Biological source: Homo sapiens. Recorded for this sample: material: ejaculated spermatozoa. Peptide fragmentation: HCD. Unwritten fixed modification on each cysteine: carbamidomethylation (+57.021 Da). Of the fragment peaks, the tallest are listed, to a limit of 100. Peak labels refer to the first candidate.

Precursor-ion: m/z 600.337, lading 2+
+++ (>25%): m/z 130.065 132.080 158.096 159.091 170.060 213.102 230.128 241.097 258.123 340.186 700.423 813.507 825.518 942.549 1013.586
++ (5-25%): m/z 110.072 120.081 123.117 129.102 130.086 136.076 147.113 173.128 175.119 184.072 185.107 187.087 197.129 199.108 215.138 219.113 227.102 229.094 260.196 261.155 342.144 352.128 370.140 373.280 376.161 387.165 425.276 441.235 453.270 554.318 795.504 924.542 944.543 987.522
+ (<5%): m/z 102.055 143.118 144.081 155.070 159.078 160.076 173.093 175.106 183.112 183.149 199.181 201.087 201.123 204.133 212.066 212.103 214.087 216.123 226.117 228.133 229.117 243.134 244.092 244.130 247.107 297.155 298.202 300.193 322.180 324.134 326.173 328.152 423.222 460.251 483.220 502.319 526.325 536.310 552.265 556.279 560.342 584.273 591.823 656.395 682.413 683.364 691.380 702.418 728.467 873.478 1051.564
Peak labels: 147.11 = y1 +K, 260.20 = y2 +L, 373.28 = y3 +L, 502.32 = y4 +E, 300.19 = y5²⁺ +P, 700.42 = y6 +T, 813.51 = y7 +L, 942.55 = y8 +E, 1013.59 = y9 +A, 258.12 = b2 +WA, 387.17 = b3 +E, 129.10 = y1-H2O, 130.09 = y1-NH3, 682.41 = y6-H2O, 795.50 = y7-H2O, 924.54 = y8-H2O, 230.13 = a2, 591.82 = parent-NH3²⁺, 173.09 = internal AE-CO, 197.13 = internal LT-H2O, 199.11 = internal TP, 201.09 = internal AE, 215.14 = internal LT, 227.10 = internal PE, 243.13 = internal EL, 328.15 = internal TPE, 340.19 = internal PEL, 441.24 = internal ELTP, 453.27 = internal PELL, 102.06 = immonium E, 159.09 = immonium W
Shortlist:
1. WAELTPELLK, 99%
Modified residues: none | Bond coverage: 9 of 9 | Neutral mass: 1198.659 Da